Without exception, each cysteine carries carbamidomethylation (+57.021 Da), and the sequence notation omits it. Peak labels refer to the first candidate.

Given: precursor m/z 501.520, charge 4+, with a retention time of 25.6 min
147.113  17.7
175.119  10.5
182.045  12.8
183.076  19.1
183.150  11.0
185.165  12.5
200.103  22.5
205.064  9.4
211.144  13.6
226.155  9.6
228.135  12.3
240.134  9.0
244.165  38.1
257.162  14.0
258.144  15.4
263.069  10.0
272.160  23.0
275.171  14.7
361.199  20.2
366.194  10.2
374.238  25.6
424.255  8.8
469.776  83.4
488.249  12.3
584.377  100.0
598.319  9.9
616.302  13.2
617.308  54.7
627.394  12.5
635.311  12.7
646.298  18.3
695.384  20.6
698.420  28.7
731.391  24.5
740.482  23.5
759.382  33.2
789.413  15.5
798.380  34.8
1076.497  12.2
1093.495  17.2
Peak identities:
mz,ion
147.113,y1 +K
275.171,y2 +Q
374.238,y3 +V
244.165,y4^2 +L
584.377,y5 +P
698.420,y6 +N
200.103,b2 +AQ
1093.495,b10
257.162,y2-18
258.144,y2-17
183.076,b2-17
424.255,int. VINP
598.319,int. PAKSDV
Hits:
#1 AQEEHPAKSDVINPLVQK [90%]
Mods: none | Molecular formula: C87H143N25O29 | Theoretical neutral mass: 2002.0484 Da | Explained intensity: 38% | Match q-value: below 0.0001 | Source protein: Tetratricopeptide repeat and J domain-containing co-chaperone DNJ1 (SMACR_08314, A0A8S8ZQ28) | Organism: Sordaria macrospora | Residues whose order the peaks leave open: A1-Q2, E3-D10, V11-I12

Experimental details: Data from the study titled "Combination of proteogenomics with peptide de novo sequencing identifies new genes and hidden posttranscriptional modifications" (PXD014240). Source organism: Sordaria macrospora. Recorded for this sample: strain: R19027 (wild type); genotype: wild type; genome: PRJNA391581; material: mycelium; time: 7 days; medium: BMM liquid medium; method: trypsin digestion, pH 8. The digest was prepared with trypsin.